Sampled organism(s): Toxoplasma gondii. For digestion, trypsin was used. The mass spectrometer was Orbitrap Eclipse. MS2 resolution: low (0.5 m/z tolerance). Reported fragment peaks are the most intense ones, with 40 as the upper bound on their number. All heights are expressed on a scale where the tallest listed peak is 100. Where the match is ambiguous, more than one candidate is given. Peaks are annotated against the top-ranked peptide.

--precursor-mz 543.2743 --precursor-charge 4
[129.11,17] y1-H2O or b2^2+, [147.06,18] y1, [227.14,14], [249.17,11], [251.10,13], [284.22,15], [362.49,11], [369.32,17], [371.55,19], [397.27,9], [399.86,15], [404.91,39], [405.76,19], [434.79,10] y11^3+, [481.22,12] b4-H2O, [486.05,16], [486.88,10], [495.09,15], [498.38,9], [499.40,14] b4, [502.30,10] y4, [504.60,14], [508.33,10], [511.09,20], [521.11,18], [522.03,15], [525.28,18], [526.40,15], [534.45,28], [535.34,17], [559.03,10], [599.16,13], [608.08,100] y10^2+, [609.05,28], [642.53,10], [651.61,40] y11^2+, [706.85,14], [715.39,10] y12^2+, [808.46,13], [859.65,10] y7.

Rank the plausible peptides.
QQELQNQSPEEVEEAKRK, probability 99%

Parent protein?
Microneme protein MIC10 (MIC10, A0A125YLT9), residues 74 to 91.

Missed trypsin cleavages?
missed=2; after K16 and R17.

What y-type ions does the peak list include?
y1, y4, y7, y10, y11 and y12.

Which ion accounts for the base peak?
m/z 608.08 is assigned as y10^2+, that is, the last 10 residues (PEEVEEAKRK), charge 2+.